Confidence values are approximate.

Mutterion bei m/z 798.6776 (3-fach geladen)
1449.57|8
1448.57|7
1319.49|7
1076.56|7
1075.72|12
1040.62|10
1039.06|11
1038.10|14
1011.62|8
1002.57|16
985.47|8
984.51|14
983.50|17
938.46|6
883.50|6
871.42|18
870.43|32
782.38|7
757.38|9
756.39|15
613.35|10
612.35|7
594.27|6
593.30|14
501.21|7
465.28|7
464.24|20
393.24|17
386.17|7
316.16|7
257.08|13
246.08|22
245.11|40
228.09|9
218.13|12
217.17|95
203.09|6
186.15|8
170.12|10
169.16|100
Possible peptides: {"LMAGQEDSNGC[Glutathione]INYEAFVK": "85%"}
Modified residues: glutathionylation on C11; Molecular formula: C99H152N26O37S3; Error: +5.7 ppm; Cleavages seen: 11 of 18; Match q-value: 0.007; Measured neutral mass: 2393.011 Da
Fragment matches:
1449.57|8 [y10 iso1]
1448.57|7 [y10]
1319.49|7 [n/a]
1076.56|7 [n/a]
1075.72|12 [y17²⁺]
1040.62|10 [n/a]
1039.06|11 [n/a]
1038.10|14 [n/a]
1011.62|8 [y15²⁺]
1002.57|16 [y15-H2O²⁺]
985.47|8 [n/a]
984.51|14 [n/a]
983.50|17 [y8]
938.46|6 [y14-H2O²⁺]
883.50|6 [n/a]
871.42|18 [y7 iso1]
870.43|32 [y7]
782.38|7 [n/a]
757.38|9 [y6 iso1]
756.39|15 [y6]
613.35|10 [b6-NH3]
612.35|7 [b6-H2O]
594.27|6 [y5 iso1]
593.30|14 [y5]
501.21|7 [b5]
465.28|7 [y4 iso1]
464.24|20 [y4]
393.24|17 [y3]
386.17|7 [n/a]
316.16|7 [b3]
257.08|13 [n/a]
246.08|22 [n/a]
245.11|40 [b2]
228.09|9 [y2-H2O or b2-NH3]
218.13|12 [n/a]
217.17|95 [a2]
203.09|6 [n/a]
186.15|8 [n/a]
170.12|10 [n/a]
169.16|100 [n/a]

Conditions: The biological material was derived from Homo sapiens. Conditions of this sample: material: skeletal muscle biopsy; clinical group: healthy (no neuromuscular disorder); extract: whole tissue protein lysate, tryptic digest. The proteins were cleaved with trypsin. Instrument: Orbitrap Fusion Lumos (fragmentation by HCD). MS2 resolution: low (0.5 m/z tolerance).